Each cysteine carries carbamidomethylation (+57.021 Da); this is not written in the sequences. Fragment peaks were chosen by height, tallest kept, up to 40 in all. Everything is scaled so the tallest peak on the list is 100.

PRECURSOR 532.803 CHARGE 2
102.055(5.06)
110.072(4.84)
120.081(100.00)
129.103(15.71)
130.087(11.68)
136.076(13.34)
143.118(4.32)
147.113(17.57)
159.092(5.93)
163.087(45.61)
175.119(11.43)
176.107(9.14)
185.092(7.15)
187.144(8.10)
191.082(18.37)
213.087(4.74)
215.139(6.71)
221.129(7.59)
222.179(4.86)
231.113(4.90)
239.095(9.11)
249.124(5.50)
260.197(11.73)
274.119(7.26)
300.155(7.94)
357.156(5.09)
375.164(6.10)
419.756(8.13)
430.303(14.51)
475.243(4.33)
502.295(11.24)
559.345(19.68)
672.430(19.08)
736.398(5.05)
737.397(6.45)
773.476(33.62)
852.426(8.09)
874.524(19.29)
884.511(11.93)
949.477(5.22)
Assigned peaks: y(1) +K = 147.113, y(2) +L = 260.197, y(4) +GL = 430.303, y(5) +E = 559.345, y(6) +L = 672.430, y(7) +T = 773.476, y(8) +T = 874.524, b(1) +[+43.0058]-F = 191.082, y(1)-H2O = 129.103, y(1)-NH3 = 130.087, b(2)-H2O = 274.119, b(3)-H2O = 375.164, a(1) = 163.087, internal-TL-CO = 187.144, internal-TL = 215.139, internal-LEG = 300.155, imm(E) = 102.055, imm(F) = 120.081
Assignment: [+43.0058]-FTTLEGLLK - confident, 99%
PTMs: carbamylation on the N-terminus
Molecular formula: C49H81N11O15
Theoretical neutral mass: 1063.5914 Da
Bonds covered: 7 of 8
Observed mass: 1063.591 Da

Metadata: Material from Homo sapiens was analysed. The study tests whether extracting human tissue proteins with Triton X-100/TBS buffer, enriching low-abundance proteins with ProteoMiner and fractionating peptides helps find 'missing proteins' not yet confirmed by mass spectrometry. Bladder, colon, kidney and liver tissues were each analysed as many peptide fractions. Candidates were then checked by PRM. Sample details: material: bladder tissue; method: LC-MS/MS, Q Exactive HF. Enzymatic digestion was performed using trypsin. The experiment used HCD for fragmentation.